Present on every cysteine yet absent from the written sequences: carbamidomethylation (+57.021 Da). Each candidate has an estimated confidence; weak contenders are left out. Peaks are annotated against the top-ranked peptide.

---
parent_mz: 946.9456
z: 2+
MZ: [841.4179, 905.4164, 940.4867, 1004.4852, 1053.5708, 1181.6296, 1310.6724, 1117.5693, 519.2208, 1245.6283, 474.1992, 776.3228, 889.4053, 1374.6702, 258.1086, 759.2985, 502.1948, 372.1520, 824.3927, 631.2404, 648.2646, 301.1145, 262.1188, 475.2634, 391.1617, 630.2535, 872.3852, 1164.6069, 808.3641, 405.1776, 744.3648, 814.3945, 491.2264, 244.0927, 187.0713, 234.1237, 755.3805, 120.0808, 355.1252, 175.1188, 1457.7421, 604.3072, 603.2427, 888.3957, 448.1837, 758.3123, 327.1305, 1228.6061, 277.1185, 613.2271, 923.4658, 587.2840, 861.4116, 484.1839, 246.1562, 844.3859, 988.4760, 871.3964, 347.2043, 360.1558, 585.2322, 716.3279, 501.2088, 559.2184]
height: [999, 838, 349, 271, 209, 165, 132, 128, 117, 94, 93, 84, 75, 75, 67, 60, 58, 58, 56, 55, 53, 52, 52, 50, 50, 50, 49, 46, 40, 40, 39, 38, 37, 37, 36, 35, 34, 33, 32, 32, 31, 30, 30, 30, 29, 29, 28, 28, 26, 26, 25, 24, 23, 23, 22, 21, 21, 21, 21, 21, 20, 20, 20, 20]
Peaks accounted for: 175.1188 (y1); 246.1562 (y2); 347.2043 (y3); 475.2634 (y4); 604.3072 (y5); 808.3641 (y7); 905.4164 (y8); 1004.4852 (y9); 1117.5693 (y10); 1245.6283 (y11); 1374.6702 (y12); 258.1086 (b3); 372.1520 (b4); 519.2208 (b5); 648.2646 (b6); 776.3228 (b7); 889.4053 (b8); 988.4760 (b9); 587.2840 (y5-NH3); 744.3648 (y7-CH4SO); 841.4179 (y8-CH4SO); 888.3957 (y8-NH3); 940.4867 (y9-CH4SO); 1053.5708 (y10-CH4SO); 1181.6296 (y11-CH4SO); 1228.6061 (y11-NH3); 1310.6724 (y12-CH4SO); 1457.7421 (y13-CH4SO); 355.1252 (b4-NH3); 501.2088 (b5-H2O); 502.1948 (b5-NH3); 630.2535 (b6-H2O); 631.2404 (b6-NH3); 758.3123 (b7-H2O); 759.2985 (b7-NH3); 871.3964 (b8-H2O); 872.3852 (b8-NH3); 491.2264 (a5); 861.4116 (a8); 187.0713 (internal-GE); 234.1237 (internal-NF-CO); 244.0927 (internal-EN); 262.1188 (internal-NF); 277.1185 (internal-FE); 301.1145 (internal-GEN); 391.1617 (internal-ENF); 405.1776 (internal-FEQ); 448.1837 (internal-GENF); 559.2184 (internal-PGM[Oxidation]EQ); 120.0808 (immonium F)
Possible peptides:
1. AGENFEQIVPGM[Oxidation]EQTAR: 99%
Mods: oxidation on M12; Theoretical neutral mass: 1891.8734 Da; Explained intensity: 91%; Bonds covered: 13 of 16; Precursor neutral mass: 1891.877 Da; Stretches of unproven order: A1-E3, G11-M12

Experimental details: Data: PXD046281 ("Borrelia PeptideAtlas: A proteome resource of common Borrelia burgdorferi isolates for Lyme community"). The sample originates from Borreliella burgdorferi. Experimental condition: run type: fraction series; strain: B31-5A4; extract: total proteome, high pH reversed-phase fractionation; fraction: fraction 12.